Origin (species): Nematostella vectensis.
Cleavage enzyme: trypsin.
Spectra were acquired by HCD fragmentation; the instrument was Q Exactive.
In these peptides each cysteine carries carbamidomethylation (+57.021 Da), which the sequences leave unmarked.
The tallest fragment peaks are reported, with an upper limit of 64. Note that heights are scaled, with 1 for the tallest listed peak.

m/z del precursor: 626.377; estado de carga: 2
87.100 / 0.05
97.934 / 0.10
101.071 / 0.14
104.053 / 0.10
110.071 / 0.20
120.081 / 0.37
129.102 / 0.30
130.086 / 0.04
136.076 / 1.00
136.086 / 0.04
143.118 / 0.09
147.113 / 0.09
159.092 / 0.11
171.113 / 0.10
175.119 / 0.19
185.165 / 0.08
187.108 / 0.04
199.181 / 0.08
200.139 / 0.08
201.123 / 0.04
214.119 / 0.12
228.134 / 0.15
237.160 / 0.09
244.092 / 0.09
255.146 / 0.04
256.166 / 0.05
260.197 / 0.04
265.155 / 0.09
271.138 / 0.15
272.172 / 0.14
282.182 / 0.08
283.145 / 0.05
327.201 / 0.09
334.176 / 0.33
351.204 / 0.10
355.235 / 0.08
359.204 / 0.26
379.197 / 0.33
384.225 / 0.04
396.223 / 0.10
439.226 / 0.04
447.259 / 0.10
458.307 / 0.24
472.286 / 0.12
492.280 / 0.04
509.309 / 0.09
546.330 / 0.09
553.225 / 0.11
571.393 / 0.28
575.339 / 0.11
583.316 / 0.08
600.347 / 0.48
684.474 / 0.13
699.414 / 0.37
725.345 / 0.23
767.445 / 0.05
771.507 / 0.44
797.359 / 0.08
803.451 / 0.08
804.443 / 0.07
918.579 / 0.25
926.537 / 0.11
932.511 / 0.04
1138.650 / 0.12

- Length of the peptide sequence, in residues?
  A total of 11 residues.

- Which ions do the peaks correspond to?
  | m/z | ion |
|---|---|
| 120.081 | imm(F) |
| 136.076 | imm(Y) |
| 143.118 | a2 |
| 171.113 | b2 |
| 175.119 | y1 |
| 334.176 | b3 |
| 458.307 | y4 |
| 571.393 | y5 |
| 684.474 | y6 |
| 771.507 | y7 |
| 918.579 | y8 |
| 1138.650 | y10 |

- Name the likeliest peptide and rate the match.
  LGYFSLIGLLR (prob. 99%)

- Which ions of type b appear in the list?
  b2 and b3.

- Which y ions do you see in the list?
  y1, y4, y5, y6, y7, y8 and y10.